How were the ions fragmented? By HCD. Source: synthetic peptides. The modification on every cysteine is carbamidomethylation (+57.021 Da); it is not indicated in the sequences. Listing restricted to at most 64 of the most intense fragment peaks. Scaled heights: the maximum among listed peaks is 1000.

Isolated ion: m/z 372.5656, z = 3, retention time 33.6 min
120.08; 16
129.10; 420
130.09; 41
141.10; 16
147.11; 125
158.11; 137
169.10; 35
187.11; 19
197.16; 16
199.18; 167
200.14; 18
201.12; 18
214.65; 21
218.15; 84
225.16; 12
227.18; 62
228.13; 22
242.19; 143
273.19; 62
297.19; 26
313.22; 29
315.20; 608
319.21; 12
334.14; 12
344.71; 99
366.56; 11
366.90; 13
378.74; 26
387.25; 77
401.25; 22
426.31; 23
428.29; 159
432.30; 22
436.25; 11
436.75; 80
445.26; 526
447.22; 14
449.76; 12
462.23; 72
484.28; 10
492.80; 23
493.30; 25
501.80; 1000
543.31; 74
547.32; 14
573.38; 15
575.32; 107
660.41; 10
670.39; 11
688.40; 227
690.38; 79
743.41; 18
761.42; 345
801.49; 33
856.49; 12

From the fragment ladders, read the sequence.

Precursor m/z 372.5656, charge 3+, neutral mass 1114.675 Da.

y ladder as read from the C-terminus, with water plus a proton (19.018) as the base:
y1 147.11: +128.09 = K
y2 218.15: +71.04 = A
y3 315.20: +97.05 = P
y4 428.29: +113.09 = L/I
y5 543.31: +115.02 = D
y6 690.38: +147.07 = F
y7 761.42: +71.04 = A
Subtract the last y ion from the whole peptide (MH+): 354.26 = an open gap

b series | from N-terminus | start H+ (1.007):
b2 227.18: +226.17 = perhaps L/I + L/I
b4 426.31: +199.13 = a gap that may be A + K (this step gives no order)
b5 573.38: +147.07 = F
b6 688.40: +115.02 = D
b7 801.49: +113.09 = L/I
Final b -> MH+ less water: 296.18 = an open gap

Across the two ladders, b 227.18 to the complement of y 761.42: 128.09 = K

These steps get as far as <gap 226.17>KAFDLPAK, leaving the gaps open. Any L could be I.

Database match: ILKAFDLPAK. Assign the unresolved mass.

226.17: IL, 226.168 by calculation
Peptide mass: 1114.675 Da (calculated).

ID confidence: 99%
Assigned peaks: imm. F at 120.08 | y1-H2O at 129.10 | y1-NH3 at 130.09 | int(PA-CO) at 141.10 | y1 at 147.11 | y3^2+ at 158.11 | int(PA) at 169.10 | a2 at 199.18 | y2-H2O at 200.14 | y2-NH3 at 201.12 | y4^2+ at 214.65 | y2 at 218.15 | b2 at 227.18 | int(LK) at 242.19 | y3-H2O at 297.19 | int(LKA) at 313.22 | y3 at 315.20 | int(AFD) at 334.14 | b6^2+ at 344.71 | precursor-H2O^3+ at 366.56 | precursor-H2O^3+ 13C at 366.90 | b7^2+ at 401.25 | b4 at 426.31 | y4 at 428.29 | y8-H2O^2+ at 436.25 | y8-NH3^2+ at 436.75 | y8^2+ at 445.26 | int(AFDL) at 447.22 | int(KAFD) at 462.23 | y9-H2O^2+ at 492.80 | y9-H2O^2+ 13C at 493.30 | y9^2+ at 501.80 | y5 at 543.31 | b5 at 573.38 | a6 at 660.41 | b6-H2O at 670.39 | b6 at 688.40 | y6 at 690.38 | y7-H2O at 743.41 | y7 at 761.42 | b7 at 801.49